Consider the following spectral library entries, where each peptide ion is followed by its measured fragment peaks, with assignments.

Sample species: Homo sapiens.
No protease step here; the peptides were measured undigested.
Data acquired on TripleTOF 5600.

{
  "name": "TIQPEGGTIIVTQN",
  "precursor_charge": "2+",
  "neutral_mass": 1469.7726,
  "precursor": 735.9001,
  "peakList": [[1329.642, 24.7], [1184.514, 23.4], [1128.571, 61.2, "y11"], [1109.622, 68.4, "b11"], [1091.587, 60.4], [1029.557, 29.4], [1010.561, 51.1, "b10"], [996.533, 58.1], [995.470, 25.1], [992.545, 50.7, "b10-H2O"], [978.529, 21.6], [897.470, 55.8, "b9"], [883.452, 20.5], [879.535, 69.2], [879.429, 27.7], [850.466, 47.8], [845.484, 19.9, "y8"], [839.487, 20.4], [796.423, 26.7], [782.319, 29.5], [778.405, 37.7], [766.397, 46.7], [766.333, 19.8], [749.397, 39.2], [733.385, 19.6], [731.353, 32.4], [689.272, 44.5], [668.368, 38.4], [666.303, 25.7, "b7-NH3"], [648.300, 60.1], [638.300, 24.8], [620.280, 30.8], [614.262, 24.6], [608.368, 24.5], [555.280, 96.6, "internal PEGGTI"], [553.222, 35.8], [537.267, 47.3], [527.288, 53.0], [509.284, 23.3], [461.243, 45.5, "y4"], [459.328, 28.4], [459.197, 51.7], [442.251, 58.1], [425.252, 44.7], [424.231, 78.1], [424.173, 34.0], [423.223, 22.3, "b4-NH3"], [422.225, 20.6], [362.166, 59.9, "y3"], [343.195, 38.1, "b3"], [341.150, 50.6], [327.142, 37.1], [296.183, 24.7], [284.124, 58.1, "internal PEG"], [283.173, 20.7], [261.120, 40.8, "y2"], [254.150, 20.3], [243.110, 100.0, "y2-H2O"], [227.092, 39.4], [226.144, 30.0], [218.595, 19.9], [215.142, 33.3, "b2"], [209.100, 28.1], [187.144, 68.4, "a2"]]
}
Match confidence: 0.90